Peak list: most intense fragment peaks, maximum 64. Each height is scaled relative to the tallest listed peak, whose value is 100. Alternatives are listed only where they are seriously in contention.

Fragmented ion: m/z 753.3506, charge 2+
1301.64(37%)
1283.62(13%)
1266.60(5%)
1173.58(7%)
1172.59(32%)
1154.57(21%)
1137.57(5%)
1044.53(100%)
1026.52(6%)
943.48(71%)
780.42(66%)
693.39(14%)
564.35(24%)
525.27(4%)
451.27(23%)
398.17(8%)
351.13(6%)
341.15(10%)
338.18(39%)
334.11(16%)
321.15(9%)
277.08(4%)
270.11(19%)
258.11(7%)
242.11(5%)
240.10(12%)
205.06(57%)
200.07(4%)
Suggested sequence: GM(ox)EQTYSELIYR [almost certain]
Modifications: oxidation on M2
Monoisotopic mass: 1504.6868 Da
Error: -0.1 ppm
Explained intensity: 89%
Cleavages seen: 9 of 11
Protein match: Argininosuccinate synthase (argG, B1XN65)
Stretches of unproven order: G1-M2, Y11-R12
Matched peaks: 338.18 is y2 +YR; 451.27 is y3 +I; 564.35 is y4 +L; 693.39 is y5 +E; 780.42 is y6 +S; 943.48 is y7 +Y; 1044.53 is y8 +T; 1172.59 is y9 +Q; 1301.64 is y10 +E; 205.06 is b2 +GM(ox); 334.11 is b3 +E; 321.15 is y2-17; 1026.52 is y8-18; 1283.62 is y10-18; 270.11 is b3-64; 398.17 is b4-64; 240.10 is internal EQ-18; 258.11 is internal EQ; 277.08 is internal M(ox)E

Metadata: Species in the dataset: Synechococcus sp. and Picosynechococcus sp. PCC 7002. The sample: strain: PCC 7002; material: cells; medium: A+ medium, 37 °C, continuous light; treatment: biotin-phenol 2.5 mM 30 min then H2O2 10 mM 1 min (APEX2 labelling); extract: streptavidin enrichment of biotinylated proteins, on-bead trypsin digest. Proteolysis: trypsin. The peptides were measured on Q Exactive HF-X. Fragments with a clear isotope pattern were recalculated as singly charged ions.